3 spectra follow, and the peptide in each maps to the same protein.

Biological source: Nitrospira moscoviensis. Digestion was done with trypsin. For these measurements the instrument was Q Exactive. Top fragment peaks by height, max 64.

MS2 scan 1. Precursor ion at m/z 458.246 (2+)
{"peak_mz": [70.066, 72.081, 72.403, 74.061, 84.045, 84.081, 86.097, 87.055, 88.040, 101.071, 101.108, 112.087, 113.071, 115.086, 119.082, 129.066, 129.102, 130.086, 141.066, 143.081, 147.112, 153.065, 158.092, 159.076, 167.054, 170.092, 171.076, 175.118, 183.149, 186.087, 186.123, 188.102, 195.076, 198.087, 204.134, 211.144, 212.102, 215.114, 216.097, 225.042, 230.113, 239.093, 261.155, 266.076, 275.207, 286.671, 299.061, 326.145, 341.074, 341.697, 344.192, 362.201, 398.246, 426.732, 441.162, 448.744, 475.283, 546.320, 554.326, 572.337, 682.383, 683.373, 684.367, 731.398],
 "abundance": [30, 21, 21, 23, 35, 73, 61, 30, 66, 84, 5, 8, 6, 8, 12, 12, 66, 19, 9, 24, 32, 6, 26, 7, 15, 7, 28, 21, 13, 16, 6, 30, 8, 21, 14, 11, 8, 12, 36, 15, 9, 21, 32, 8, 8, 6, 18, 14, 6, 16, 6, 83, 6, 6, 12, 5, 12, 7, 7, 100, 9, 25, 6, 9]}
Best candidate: NTQPITGGK (99%)
Interpreted peaks:
y(1) 147.112
y(2) 204.134
y(3) 261.155
y(4) 362.201
y(5) 475.283
y(6) 572.337
y(6)^2+ 286.671
b(2) 216.097
y(1)-H2O 129.102
y(1)-NH3 130.086
y(2)-H2O 186.123
y(4)-H2O 344.192
y(6)-H2O 554.326
y(7)-H2O 682.383
y(7)-NH3 683.373
y(7)-H2O^2+ 341.697
b(2)-H2O 198.087
b(3)-H2O 326.145
a(1) 87.055
a(2) 188.102
internal-TG-H2O 141.066
internal-TG 159.076
internal-PI-CO 183.149
internal-PI 211.144
internal-TQ-H2O 212.102
internal-TQ 230.113
P immonium 70.066
T immonium 74.061
Q-NH3 immonium 84.045
K-NH3 immonium 84.081
L/I immonium 86.097
Q immonium 101.071
K immonium 101.108

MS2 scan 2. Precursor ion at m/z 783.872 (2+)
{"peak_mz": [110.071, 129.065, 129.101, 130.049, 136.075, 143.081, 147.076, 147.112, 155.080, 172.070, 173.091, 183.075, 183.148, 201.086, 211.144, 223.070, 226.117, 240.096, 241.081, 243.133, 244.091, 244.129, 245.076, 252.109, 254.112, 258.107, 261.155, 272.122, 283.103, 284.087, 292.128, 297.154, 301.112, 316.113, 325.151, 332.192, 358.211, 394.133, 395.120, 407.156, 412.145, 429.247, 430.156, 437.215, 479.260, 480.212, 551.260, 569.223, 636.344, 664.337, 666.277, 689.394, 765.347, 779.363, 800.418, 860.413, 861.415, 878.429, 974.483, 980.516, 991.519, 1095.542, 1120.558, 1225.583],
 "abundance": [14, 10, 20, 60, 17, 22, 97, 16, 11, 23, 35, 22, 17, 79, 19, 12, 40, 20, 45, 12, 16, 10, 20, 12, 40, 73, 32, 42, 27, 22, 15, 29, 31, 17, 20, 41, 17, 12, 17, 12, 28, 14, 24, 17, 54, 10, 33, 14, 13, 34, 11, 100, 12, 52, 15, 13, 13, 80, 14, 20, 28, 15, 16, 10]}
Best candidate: EAAAEDYQPIFANK (99%)
Interpreted peaks:
y(1) 147.112
y(2) 261.155
y(3) 332.192
y(4) 479.260
y(6) 689.394
y(8) 980.516
y(9) 1095.542
b(2) 201.086
b(3) 272.122
y(1)-H2O 129.101
b(2)-H2O 183.075
b(3)-H2O 254.112
b(4)-H2O 325.151
b(6)-H2O 569.223
a(2) 173.091
a(3) 244.129
internal-AED 316.113
internal-PIF 358.211
internal-DYQ 407.156
internal-PIFA 429.247
Y immonium 136.075

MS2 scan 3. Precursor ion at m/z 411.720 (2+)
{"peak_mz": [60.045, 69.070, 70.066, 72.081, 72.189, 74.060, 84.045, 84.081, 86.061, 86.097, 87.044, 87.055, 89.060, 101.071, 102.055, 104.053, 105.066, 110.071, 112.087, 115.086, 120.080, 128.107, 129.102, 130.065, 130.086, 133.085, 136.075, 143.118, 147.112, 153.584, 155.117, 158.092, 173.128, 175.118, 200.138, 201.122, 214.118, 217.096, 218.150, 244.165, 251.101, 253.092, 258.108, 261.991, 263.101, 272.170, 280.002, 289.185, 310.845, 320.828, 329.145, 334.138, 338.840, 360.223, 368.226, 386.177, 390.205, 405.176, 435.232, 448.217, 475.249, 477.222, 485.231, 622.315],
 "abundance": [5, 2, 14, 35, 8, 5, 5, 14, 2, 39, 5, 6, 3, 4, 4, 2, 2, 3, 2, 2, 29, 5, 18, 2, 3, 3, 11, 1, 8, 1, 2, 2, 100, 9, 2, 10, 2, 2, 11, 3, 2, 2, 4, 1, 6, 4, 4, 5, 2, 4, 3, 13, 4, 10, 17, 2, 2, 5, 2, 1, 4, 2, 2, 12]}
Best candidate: SIFDAAAK (99%)
Interpreted peaks:
y(1) 147.112
y(2) 218.150
y(3) 289.185
y(4) 360.223
y(5) 475.249
y(6) 622.315
b(2) 201.122
y(1)-H2O 129.102
y(1)-NH3 130.086
y(2)-H2O 200.138
a(1) 60.045
a(2) 173.128
internal-AAA 214.118
internal-DAA 258.108
internal-FD 263.101
internal-DAAA 329.145
internal-FDA 334.138
internal-FDAA 405.176
K-NH3 immonium 84.081
L/I immonium 86.097
F immonium 120.080

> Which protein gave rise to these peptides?
Putative Universal stress protein UspA (Modular protein) (NITMOv2_0498, A0A0K2G7V8).

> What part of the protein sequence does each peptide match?
NTQPITGGK (163-171), SIFDAAAK (496-503), EAAAEDYQPIFANK (568-581).

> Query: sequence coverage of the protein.
The covered part amounts to 31 of 701 residues (4%).